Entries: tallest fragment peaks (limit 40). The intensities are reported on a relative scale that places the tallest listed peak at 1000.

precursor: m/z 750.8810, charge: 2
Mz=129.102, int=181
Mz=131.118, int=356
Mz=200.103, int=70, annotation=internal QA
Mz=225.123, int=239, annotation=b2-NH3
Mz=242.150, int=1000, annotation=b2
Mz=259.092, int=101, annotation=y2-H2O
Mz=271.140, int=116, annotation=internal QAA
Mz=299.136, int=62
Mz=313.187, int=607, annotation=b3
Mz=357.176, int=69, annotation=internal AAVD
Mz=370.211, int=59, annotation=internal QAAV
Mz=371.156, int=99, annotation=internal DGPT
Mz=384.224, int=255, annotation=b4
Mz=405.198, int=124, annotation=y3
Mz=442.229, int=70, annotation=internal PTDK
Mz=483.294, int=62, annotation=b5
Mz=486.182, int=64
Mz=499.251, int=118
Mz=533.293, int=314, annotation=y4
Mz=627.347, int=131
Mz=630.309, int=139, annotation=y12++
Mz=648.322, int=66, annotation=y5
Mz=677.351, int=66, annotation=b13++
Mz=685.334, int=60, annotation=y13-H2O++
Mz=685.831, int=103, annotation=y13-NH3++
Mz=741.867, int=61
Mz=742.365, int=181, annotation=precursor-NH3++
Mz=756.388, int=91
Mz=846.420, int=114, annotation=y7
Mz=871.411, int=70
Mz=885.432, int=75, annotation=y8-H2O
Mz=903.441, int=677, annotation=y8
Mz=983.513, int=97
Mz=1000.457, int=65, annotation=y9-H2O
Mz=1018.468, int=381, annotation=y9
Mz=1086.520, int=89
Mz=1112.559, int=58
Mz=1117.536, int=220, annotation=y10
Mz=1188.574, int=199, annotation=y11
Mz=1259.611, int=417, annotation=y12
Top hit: LQAAVDGPTDKKEE
ID confidence: 99%
Competing matches: -
Modifications: none | Molecular formula: C63H105N17O25 | Theoretical neutral mass: 1499.7468 Da | From protein: B-cell receptor-associated protein (BCAP31, A0A3Q2HD05) | Observed mass: 1499.747 Da

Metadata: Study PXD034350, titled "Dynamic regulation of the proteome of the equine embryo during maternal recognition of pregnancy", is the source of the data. The sample was sourced from Equus caballus. The study examines how the proteome and transcriptome of the equine embryo change during maternal recognition of pregnancy. Embryos were collected by uterine flushing from mares on days 10 to 13 after ovulation, and proteins were compared mainly between small (≤5 mm) and large (≥7 mm) embryos. Sample details: material: embryo (conceptus). The protease used was trypsin. MS2 spectra: HCD, acquired on Q Exactive HF.